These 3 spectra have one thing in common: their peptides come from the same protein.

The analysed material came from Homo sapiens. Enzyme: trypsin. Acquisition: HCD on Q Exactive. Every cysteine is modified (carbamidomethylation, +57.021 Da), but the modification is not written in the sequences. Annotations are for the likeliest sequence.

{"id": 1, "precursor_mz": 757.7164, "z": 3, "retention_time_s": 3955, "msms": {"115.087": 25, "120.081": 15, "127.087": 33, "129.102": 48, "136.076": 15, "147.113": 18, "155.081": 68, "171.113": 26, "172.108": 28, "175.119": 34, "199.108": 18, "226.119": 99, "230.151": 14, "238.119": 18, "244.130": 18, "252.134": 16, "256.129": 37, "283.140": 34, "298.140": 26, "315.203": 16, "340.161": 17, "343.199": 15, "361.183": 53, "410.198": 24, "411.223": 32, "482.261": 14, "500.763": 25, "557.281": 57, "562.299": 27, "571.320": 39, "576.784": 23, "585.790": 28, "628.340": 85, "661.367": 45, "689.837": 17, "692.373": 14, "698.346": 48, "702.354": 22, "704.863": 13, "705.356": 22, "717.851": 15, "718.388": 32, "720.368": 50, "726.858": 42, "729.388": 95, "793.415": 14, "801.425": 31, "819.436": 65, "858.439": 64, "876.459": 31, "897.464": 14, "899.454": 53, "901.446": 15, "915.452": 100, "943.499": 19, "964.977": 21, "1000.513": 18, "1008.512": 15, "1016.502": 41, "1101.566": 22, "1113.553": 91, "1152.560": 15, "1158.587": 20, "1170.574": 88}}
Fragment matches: y1 +R = 175.119, y3 +GE = 361.183, y5 +PI = 571.320, y6 +G = 628.340, y7 +T = 729.388, y8 +E = 858.439, y9 +G = 915.452, y10 +T = 1016.502, y11 +P = 1113.553, y11++ = 557.281, y12 +G = 1170.574, y12++ = 585.790, y14++ +PQ = 698.346, y15++ +G = 726.858, y22++ = 1008.512, b3 +TGP = 256.129, b9 = 720.368, b10 +V = 819.436, b11 +G = 876.459, b13 +PQ = 1101.566, b14 +G = 1158.587, y12-H2O = 1152.560, y12-H2O++ = 576.784, y14-NH3++ = 689.837, y15-H2O++ = 717.851, b3-H2O = 238.119, b9-H2O = 702.354, b10-H2O = 801.425, a9 = 692.373, int GP-CO = 127.087, int GP = 155.081, int IG = 171.113, int PT = 199.108, int PQ = 226.119, int GPP = 252.134, int GPQ = 283.140, int GPQG = 340.161
Proposed peptide: TGPPGPGGVVGPQGPTGETGPIGER (prob. 99%)

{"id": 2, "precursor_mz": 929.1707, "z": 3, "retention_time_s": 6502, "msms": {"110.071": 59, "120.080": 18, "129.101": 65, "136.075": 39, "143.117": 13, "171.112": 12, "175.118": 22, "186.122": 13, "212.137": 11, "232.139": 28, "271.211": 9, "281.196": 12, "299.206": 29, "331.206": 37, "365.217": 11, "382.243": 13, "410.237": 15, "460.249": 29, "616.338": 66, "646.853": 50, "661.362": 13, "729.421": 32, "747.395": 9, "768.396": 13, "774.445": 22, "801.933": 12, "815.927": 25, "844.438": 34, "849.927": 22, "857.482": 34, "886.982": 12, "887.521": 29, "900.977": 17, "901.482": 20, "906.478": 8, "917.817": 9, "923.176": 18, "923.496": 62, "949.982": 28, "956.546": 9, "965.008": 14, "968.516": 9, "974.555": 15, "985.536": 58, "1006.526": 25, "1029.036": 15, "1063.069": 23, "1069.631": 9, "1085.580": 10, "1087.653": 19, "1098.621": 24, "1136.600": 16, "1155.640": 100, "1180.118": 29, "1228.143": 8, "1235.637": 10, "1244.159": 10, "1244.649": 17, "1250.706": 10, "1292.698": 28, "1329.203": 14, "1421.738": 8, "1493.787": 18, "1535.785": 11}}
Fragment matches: y1 +R = 175.118, y2 +G = 232.139, y3 +V = 331.206, y4 +E = 460.249, y6 +GV = 616.338, y7 +I = 729.421, y7++ = 365.217, y8 +Q = 857.482, y9 +Q = 985.536, y10 +I = 1098.621, y11 +G = 1155.640, y12 +H = 1292.698, y12++ = 646.853, y13 +E = 1421.738, y14 +N = 1535.785, y14++ = 768.396, y15++ +Y = 849.927, y17++ +SI = 949.982, y18++ +L = 1006.526, y19++ +L = 1063.069, y20++ +F = 1136.600, y21++ +S = 1180.118, y24++ +GIQ = 1329.203, b2 +KG = 186.122, b3 +I = 299.206, b6 +QSF = 661.362, b7 +L = 774.445, b8 +L = 887.521, b9 +S = 974.555, b10 +I = 1087.653, b11 +Y = 1250.706, b13 +NE = 1493.787, b13++ = 747.395, b14++ +H = 815.927, b15++ +G = 844.438, b16++ +I = 900.977, b17++ +Q = 965.008, b18++ +Q = 1029.036, b19++ +I = 1085.580, b22++ +GVE = 1228.143, y9-NH3 = 968.516, y22-NH3++ = 1235.637, b3-H2O = 281.196, b4-NH3 = 410.237, b9-H2O = 956.546, b10-H2O = 1069.631, a3 = 271.211, parent-NH3+++ = 923.496, int GI-CO = 143.117, int GI = 171.112, H immonium = 110.071, F immonium = 120.080, Y immonium = 136.075, b16++ iso1 = 901.482
Proposed peptide: KGIQSFLLSIYNEHGIQQIGVEVGR (prob. 99%)

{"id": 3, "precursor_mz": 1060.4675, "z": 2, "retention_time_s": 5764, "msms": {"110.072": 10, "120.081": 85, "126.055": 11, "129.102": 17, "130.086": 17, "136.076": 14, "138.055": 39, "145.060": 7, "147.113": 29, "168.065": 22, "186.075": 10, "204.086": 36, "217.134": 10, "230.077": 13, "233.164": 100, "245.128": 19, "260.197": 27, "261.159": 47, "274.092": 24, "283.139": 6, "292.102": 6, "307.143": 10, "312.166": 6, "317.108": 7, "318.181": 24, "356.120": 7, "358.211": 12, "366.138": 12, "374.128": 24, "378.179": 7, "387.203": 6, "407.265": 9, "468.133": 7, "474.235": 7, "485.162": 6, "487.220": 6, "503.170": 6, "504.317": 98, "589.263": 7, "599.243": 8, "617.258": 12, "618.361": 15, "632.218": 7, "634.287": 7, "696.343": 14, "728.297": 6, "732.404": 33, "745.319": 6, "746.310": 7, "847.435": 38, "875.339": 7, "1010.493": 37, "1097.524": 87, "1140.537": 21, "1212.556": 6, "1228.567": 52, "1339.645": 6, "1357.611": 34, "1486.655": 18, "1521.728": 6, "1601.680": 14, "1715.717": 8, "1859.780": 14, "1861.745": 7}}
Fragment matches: y1 +K = 147.113, y2 +I = 260.197, y3 +F = 407.265, y4 +P = 504.317, y5 +N = 618.361, y6 +N = 732.404, y7 +D = 847.435, y8 +Y = 1010.493, y9 +S = 1097.524, y10 +M = 1228.567, y11 +E = 1357.611, y12 +E = 1486.655, y13 +D = 1601.680, y14 +N = 1715.717, y16 +GS = 1859.780, b2 +FL = 261.159, b3 +G = 318.181, b6 +SND = 634.287, y1-H2O = 129.102, y1-NH3 = 130.086, b4-H2O = 387.203, b6-NH3 = 617.258, b7-H2O = 745.319, b8-NH3 = 875.339, a2 = 233.164, int GS = 145.060, int PF-CO = 217.134, int ND = 230.077, int PF = 245.128, int SND = 317.108, int PFI = 358.211, int GSND = 374.128, F immonium = 120.081, Y immonium = 136.076
Proposed peptide: FLGSNDEEMSYDNNPFIK (prob. 99%)

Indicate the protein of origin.
Collagen alpha-1(XI) chain (COL11A1, P12107).